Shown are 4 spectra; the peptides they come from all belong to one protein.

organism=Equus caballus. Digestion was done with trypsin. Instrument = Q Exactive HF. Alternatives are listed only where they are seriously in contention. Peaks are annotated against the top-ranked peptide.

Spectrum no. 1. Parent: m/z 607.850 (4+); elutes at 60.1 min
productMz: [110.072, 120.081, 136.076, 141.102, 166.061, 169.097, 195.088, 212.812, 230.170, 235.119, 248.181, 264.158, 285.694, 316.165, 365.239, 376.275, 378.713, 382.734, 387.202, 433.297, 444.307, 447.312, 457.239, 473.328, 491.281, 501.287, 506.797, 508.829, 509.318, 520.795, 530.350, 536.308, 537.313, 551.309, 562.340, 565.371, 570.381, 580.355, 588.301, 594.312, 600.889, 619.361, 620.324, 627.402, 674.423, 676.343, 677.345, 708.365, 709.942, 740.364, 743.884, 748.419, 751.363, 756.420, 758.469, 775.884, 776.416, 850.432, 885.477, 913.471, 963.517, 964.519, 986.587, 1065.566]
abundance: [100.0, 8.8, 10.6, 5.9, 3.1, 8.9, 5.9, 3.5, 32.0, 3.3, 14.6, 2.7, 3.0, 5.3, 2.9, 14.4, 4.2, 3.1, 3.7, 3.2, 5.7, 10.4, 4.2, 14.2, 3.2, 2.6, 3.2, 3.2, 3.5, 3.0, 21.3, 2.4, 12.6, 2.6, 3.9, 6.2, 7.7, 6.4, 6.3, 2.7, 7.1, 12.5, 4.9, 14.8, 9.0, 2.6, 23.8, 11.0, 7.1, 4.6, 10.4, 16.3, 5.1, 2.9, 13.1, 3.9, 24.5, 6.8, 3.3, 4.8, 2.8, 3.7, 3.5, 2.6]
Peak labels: 110.07 H immonium | 120.08 F immonium | 141.10 internal PA-CO | 169.10 internal PA | 230.17 intact tag | 235.12 internal HP | 316.17 internal PAF | 376.28 y1 | 387.20 internal PAFA | 433.30 y2 | 444.31 y4++ | 457.24 b6++ | 491.28 b2 | 508.83 y5++ | 530.35 y3 | 565.37 y6++ | 600.89 y7++ | 620.32 b3 | 674.42 y8++ | 677.35 b4 | 709.94 y9++ | 748.42 a5 | 758.47 y10++ | 776.42 b5 | 885.48 a6 | 913.47 b6
Best match: (+229.16)-FNEGVHPAFALEK(+229.16)PGK(+229.16)
Estimated confidence: secure, 99%

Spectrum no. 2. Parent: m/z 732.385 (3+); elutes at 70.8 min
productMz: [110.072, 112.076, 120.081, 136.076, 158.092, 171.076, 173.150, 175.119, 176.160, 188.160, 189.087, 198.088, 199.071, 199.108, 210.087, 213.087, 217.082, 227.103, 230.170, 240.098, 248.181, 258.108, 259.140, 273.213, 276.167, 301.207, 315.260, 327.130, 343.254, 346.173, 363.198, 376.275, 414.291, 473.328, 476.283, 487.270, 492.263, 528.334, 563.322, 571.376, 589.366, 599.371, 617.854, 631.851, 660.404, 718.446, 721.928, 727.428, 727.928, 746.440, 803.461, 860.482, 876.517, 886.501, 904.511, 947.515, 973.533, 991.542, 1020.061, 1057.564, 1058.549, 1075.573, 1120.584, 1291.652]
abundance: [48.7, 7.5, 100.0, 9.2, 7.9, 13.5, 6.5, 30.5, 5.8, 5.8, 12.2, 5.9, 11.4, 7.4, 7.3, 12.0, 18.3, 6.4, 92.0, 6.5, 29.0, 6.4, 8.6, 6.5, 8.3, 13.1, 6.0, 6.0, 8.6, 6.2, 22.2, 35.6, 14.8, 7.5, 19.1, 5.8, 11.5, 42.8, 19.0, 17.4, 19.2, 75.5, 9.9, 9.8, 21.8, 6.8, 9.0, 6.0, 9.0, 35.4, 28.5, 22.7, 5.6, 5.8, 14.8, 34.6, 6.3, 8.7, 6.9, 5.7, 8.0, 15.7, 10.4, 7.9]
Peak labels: 120.08 F immonium | 158.09 y1-NH3 | 171.08 internal TS-H2O | 175.12 y1 | 189.09 internal TS | 199.07 internal SE-H2O | 217.08 internal SE | 230.17 intact tag | 240.10 internal EQ-H2O | 258.11 internal EQ | 259.14 y2-NH3 | 273.21 a1 | 276.17 y2 | 301.21 b1 | 346.17 y3-NH3 | 363.20 y3 | 414.29 b2 | 476.28 y4 | 528.33 b3 | 571.38 a4 | 589.37 y5 | 599.37 b4 | 660.40 y6 | 718.45 a5 | 746.44 b5 | 803.46 b6 | 860.48 y8 | 876.52 a7 | 886.50 b7-H2O | 904.51 b7 | 947.52 y9 | 973.53 b8-H2O | 991.54 b8 | 1057.56 y10-H2O | 1058.55 y10-NH3 | 1075.57 y10 | 1120.58 b9 | 1291.65 y12
Best match: (+229.16)-AINAFGTSEQSEAALISTR
Estimated confidence: secure, 99%

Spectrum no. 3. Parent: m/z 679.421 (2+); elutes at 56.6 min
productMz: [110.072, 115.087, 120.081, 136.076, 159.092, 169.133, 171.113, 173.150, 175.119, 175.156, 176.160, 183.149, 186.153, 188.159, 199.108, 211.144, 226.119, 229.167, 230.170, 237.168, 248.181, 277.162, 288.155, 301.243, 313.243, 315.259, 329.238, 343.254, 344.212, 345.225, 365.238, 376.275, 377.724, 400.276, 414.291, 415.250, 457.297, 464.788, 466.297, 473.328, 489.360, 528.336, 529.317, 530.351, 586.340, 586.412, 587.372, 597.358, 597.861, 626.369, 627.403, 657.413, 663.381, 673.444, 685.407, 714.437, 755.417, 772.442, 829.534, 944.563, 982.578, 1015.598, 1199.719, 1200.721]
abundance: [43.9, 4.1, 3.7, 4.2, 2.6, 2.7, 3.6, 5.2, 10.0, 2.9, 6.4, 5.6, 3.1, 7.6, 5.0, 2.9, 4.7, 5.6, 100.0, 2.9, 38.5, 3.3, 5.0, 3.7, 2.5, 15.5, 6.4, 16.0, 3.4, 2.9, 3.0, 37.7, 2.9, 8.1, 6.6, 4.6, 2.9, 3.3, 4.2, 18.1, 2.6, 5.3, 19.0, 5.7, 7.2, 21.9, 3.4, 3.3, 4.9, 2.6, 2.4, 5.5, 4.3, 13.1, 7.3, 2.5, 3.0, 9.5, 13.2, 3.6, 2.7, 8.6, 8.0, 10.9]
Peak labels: 230.17 intact tag | 315.26 a1 | 343.25 b1 | 376.28 y1 | 414.29 b2 | 489.36 y2 | 529.32 b3 | 586.34 b4 | 586.41 y3 | 657.41 a5 | 673.44 y4 | 685.41 b5 | 772.44 b6 | 829.53 y6 | 944.56 y7 | 982.58 b8 | 1015.60 y8
Best match: (+229.16)-IADGVSPLK(+229.16)
Estimated confidence: secure, 99%

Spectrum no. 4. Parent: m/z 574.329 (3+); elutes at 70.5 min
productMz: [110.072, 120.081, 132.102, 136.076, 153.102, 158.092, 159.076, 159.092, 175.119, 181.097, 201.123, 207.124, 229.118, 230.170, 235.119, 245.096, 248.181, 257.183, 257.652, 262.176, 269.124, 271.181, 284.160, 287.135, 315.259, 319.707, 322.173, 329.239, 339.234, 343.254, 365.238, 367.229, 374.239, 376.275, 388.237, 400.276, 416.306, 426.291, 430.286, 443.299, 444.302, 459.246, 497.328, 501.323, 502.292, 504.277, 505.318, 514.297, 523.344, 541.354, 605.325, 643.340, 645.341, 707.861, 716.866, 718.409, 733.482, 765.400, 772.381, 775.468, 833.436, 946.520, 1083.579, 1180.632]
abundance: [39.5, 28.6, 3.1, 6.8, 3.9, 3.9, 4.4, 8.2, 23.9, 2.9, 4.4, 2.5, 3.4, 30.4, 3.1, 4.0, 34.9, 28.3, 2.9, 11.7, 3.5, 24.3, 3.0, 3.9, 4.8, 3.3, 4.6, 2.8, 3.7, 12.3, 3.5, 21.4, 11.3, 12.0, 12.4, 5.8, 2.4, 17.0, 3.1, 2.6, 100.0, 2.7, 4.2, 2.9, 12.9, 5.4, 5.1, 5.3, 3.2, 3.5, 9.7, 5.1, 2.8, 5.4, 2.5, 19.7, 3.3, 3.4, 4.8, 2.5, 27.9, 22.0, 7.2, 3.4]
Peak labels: 110.07 H immonium | 158.09 y1-NH3 | 175.12 y1 | 201.12 internal SL | 207.12 internal PH-CO | 229.12 internal LD | 230.17 intact tag | 235.12 internal PH | 287.14 y2-NH3 | 315.26 a1 | 343.25 b1 | 388.24 b5++ | 416.31 a2 | 426.29 b2-H2O | 444.30 b2 | 502.29 b7++ | 504.28 y4 | 523.34 b3-H2O | 541.35 b3 | 605.33 y5 | 718.41 y6 | 775.47 b5 | 833.44 y7 | 946.52 y8 | 1083.58 y9 | 1180.63 y10
Best match: (+229.16)-LTPPHLDLTSLER
Estimated confidence: secure, 99%

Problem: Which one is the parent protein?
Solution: Cardiomyopathy-associated protein 5 (CMYA5, A0A3Q2HGQ7).